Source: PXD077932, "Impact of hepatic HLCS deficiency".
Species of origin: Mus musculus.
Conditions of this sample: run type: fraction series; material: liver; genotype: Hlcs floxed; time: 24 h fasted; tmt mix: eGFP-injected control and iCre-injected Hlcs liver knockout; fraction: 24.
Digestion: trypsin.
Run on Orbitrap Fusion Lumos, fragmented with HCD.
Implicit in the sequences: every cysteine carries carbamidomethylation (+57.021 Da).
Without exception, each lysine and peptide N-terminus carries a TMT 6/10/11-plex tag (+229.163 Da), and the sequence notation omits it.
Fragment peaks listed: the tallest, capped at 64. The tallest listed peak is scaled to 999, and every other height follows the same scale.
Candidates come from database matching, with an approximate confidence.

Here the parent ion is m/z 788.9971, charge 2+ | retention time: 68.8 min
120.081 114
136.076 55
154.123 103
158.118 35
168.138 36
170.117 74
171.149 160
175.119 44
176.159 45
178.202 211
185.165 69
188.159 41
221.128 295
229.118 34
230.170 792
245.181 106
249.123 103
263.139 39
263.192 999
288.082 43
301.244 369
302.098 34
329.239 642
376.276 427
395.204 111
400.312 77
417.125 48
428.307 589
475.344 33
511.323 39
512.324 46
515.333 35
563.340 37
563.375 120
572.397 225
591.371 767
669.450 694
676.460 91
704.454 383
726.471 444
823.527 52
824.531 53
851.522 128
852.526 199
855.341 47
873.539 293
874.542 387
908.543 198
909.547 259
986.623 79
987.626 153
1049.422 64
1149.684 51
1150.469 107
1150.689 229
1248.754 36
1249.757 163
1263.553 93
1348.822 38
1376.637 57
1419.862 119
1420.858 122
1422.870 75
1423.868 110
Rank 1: VVYIFGPPVK (99%)
Modified residues: only the fixed ones | Calculated monoisotopic mass: 1575.9794 Da | Mass error: +0.1 ppm
Annotation:
mz,ion
376.276,y1 +K
475.344,y2 +V
572.397,y3 +P
669.450,y4 +P
726.471,y5 +G
873.539,y6 +F
986.623,y7 +I
1149.684,y8 +Y
1248.754,y9 +V
329.239,b1 +V
428.307,b2 +V
591.371,b3 +Y
704.454,b4 +I
851.522,b5 +F
908.543,b6 +G
301.244,a1
400.312,a2
563.375,a3
676.460,a4
823.527,a5
263.139,internal VY
120.081,imm F
136.076,imm Y
230.170,whole tag
824.531,a5 iso1